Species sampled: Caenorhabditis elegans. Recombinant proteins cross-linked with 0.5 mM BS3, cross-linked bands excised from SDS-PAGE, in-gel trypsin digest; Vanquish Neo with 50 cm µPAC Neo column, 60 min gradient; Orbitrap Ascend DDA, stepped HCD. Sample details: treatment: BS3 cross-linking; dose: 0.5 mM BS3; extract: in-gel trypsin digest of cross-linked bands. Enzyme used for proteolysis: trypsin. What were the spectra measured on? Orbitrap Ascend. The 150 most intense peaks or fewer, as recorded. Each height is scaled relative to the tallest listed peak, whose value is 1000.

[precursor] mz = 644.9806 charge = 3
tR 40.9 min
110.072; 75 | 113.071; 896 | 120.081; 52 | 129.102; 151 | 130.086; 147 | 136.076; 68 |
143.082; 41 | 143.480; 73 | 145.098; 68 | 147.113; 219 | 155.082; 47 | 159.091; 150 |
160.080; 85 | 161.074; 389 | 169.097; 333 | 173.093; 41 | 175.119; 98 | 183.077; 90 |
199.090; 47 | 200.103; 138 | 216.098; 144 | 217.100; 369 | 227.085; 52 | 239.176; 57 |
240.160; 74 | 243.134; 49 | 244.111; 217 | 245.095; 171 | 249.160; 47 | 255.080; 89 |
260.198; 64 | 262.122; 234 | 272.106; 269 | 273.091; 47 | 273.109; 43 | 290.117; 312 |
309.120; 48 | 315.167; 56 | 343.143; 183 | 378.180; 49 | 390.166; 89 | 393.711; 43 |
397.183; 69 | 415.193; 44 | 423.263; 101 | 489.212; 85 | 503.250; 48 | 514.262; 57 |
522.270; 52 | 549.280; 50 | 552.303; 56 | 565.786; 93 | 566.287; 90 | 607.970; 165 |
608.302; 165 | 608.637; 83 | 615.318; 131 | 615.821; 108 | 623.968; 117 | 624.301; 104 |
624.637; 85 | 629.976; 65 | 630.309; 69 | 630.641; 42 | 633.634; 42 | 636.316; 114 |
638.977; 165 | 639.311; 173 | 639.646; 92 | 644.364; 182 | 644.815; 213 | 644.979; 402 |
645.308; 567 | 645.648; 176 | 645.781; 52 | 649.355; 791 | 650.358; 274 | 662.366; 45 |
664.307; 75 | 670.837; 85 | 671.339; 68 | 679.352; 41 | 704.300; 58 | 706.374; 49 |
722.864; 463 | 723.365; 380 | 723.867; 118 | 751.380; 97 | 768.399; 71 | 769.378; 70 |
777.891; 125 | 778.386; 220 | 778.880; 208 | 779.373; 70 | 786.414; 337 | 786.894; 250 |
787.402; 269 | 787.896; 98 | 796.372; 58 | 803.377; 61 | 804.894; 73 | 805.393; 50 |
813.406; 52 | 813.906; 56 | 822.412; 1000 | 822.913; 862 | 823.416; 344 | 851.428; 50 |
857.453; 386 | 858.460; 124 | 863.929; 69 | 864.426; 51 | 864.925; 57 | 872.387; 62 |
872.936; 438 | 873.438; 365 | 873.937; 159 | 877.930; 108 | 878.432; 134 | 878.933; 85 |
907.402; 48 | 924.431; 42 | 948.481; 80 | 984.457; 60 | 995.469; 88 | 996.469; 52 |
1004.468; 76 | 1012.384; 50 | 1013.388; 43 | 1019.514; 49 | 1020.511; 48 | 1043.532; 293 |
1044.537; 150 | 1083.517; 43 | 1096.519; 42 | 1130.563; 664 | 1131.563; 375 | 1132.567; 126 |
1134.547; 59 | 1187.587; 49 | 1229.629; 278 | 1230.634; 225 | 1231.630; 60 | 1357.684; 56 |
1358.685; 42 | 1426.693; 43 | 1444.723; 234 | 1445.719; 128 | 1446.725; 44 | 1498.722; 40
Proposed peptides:
1. [Carbamidomethyl]-MTAQSQVSWAHPEYIK | 0.45
2. M[Carbamidomethyl]TAQSQVSWAHPEYIK | 0.40
Protein: Zinc finger protein sdc-3 (sdc-3, P34706); Position in protein: 1964-1979
Peak identities for the leading candidate: 822.412 y14(2+), 822.913 y14(2+) M+1, 649.355 y5, 1130.563 y9, 645.308 precursor(3+) M+1, 722.864 y12(2+), 872.936 y15(2+), 644.979 precursor(3+), 161.074 a1, 857.453 y7, 723.365 y12(2+) M+1, 1131.563 y9 M+1, 873.438 y15(2+) M+1, 823.416 y14(2+) M+2, 786.414 y6, 290.117 b2, 1043.532 y8, 1229.629 y10, 650.358 y5 M+1, 272.106 b2-H2O, 787.402 y13(2+) M+1, 786.894 y13(2+), 262.122 a2, 1444.723 y12, 1230.634 y10 M+1, 778.386 y13-NH3(2+), 147.113 y1, 778.880 y13-NH3(2+) M+1, 343.143 b3-H2O, 645.648 precursor(3+) M+2, 639.311 precursor-H2O(3+) M+1, 638.977 precursor-H2O(3+), 873.937 y15(2+) M+2, 129.102 y1-H2O, 1044.537 y8 M+1, 159.091 imm(W), 130.086 y1-NH3, 216.098 int. QS, 200.103 int. AQ, 615.318 y10(2+), 1445.719 y12 M+1, 1132.567 y9 M+2, 777.891 y13-H2O(2+), 858.460 y7 M+1, 723.867 y12(2+) M+2, 615.821 y10(2+) M+1, 423.263 y3, 565.786 y9(2+), 639.646 precursor-H2O(3+) M+2, 566.287 y9(2+) M+1, 390.166 int. PEY, 670.837 y11-NH3(2+), 489.212 b4, 110.072 imm(H), 768.399 y6-H2O, 863.929 y15-H2O(2+), 136.076 imm(Y), 145.098 int. TA-CO, 671.339 y11-NH3(2+) M+1, 260.198 y2, 872.387 b8-H2O, 803.377 b7, 1231.630 y10 M+2, 704.300 b6, 864.925 y15-H2O(2+) M+2, 1357.684 y11, 813.906 y14-NH3(2+), 315.167 int. SQV, 552.303 y4, 522.270 y8(2+), 813.406 y14-H2O(2+), 864.426 y15-H2O(2+) M+1, 503.250 int. PEYI, 155.082 int. TA-H2O, 415.193 int. AQSQ, 1446.725 y12 M+2, 273.109 b2-H2O M+1, 393.711 y6(2+), 1358.685 y11 M+1, 173.093 int. TA, 679.352 y11(2+)